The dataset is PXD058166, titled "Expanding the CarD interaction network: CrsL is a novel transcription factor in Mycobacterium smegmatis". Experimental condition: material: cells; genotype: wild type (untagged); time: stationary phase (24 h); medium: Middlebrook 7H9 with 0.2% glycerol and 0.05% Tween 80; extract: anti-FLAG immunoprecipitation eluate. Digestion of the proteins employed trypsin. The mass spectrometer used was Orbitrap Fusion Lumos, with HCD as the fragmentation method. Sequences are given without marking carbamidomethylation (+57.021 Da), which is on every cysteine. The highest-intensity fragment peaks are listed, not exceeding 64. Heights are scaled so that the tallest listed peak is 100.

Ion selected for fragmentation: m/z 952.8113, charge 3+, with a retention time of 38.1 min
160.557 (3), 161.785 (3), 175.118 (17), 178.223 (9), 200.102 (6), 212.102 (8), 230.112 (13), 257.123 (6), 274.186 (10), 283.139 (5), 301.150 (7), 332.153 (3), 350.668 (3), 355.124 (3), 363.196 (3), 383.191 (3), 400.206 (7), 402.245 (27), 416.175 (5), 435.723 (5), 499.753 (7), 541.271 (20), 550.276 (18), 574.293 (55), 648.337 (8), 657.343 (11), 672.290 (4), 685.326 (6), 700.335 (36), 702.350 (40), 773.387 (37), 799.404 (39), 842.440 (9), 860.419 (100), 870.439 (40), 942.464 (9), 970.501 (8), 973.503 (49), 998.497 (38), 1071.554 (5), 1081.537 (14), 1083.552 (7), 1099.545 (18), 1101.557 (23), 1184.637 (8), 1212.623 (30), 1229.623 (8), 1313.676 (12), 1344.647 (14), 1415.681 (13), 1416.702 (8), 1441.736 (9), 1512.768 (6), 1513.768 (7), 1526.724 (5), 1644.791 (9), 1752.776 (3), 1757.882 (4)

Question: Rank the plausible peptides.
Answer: RAQASGEVAQTLTQADQQLSAQGDQVR, probability 0.99

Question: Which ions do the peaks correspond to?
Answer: y1 = 175.118, internal AQ = 200.102, internal QT-H2O = 212.102, internal QT = 230.112, internal QQ = 257.123, y2 = 274.186, internal AQT-H2O = 283.139, internal AQT = 301.150, b7^2 = 350.668, b8^2 = 400.206, y3 = 402.245, internal TQAD = 416.175, b9^2 = 435.723, b10^2 = 499.753, b11-H2O^2 = 541.271, b11^2 = 550.276, y5 = 574.293, b13-H2O^2 = 648.337, b13^2 = 657.343, y6-NH3 = 685.326, b7 = 700.335, y6 = 702.350, y7 = 773.387, b8 = 799.404, a9 = 842.440, y8 = 860.419, b9 = 870.439, b18^2 = 942.464, a10 = 970.501, y9 = 973.503, b10 = 998.497, a11 = 1071.554, b11-H2O = 1081.537, y10-H2O = 1083.552, b11 = 1099.545, y10 = 1101.557, a12 = 1184.637, b12 = 1212.623, y11 = 1229.623, b13 = 1313.676, y12 = 1344.647, y13 = 1415.681, b14 = 1441.736, b15 = 1512.768, b15 M+1 = 1513.768, y14-NH3 = 1526.724, y15 = 1644.791, y16 = 1757.882

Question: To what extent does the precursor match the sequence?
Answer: The calculated value is m/z 952.8113, and the resulting error is 0.0 ppm.

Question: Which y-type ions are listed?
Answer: y1, y2, y3, y5, y6, y7, y8, y9, y10, y11, y12, y13, y15 and y16.

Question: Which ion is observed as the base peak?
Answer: The peak at m/z 860.419 belongs to y8, i.e. the last 8 residues (SAQGDQVR), charge 1+.